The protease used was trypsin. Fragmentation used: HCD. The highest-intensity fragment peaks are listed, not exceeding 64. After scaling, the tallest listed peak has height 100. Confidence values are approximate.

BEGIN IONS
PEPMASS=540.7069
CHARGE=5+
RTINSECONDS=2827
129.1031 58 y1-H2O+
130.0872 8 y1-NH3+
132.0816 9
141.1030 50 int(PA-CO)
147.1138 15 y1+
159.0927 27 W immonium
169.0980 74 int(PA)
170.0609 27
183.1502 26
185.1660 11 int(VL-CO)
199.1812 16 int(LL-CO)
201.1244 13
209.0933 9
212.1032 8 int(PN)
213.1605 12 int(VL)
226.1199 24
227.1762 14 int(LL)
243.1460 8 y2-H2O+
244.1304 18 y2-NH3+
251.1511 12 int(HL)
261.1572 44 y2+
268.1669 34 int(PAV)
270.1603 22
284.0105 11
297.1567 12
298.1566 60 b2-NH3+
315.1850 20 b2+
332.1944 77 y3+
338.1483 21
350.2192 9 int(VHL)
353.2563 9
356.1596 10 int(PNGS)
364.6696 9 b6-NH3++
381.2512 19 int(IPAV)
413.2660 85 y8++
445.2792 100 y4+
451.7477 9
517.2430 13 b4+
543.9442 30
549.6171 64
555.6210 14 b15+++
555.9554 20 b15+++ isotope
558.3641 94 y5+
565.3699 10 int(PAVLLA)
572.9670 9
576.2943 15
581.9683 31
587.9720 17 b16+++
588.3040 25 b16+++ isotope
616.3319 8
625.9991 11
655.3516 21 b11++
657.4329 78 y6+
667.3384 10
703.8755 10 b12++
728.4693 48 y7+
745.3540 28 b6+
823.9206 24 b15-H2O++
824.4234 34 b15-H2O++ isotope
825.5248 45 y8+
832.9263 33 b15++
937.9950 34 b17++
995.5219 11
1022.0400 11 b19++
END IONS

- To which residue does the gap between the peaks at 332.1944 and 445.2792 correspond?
  Observed difference: 113.0848. Matching residue: leucine or isoleucine (L/I). Residue mass: 113.0841.

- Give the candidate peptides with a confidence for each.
  #1 WKSDLDSKVHLPNGSPIPAVLLANK - confident, 99%

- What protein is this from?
  Ras-related protein Rab-32 (RAB32, Q13637), residues 120 to 144.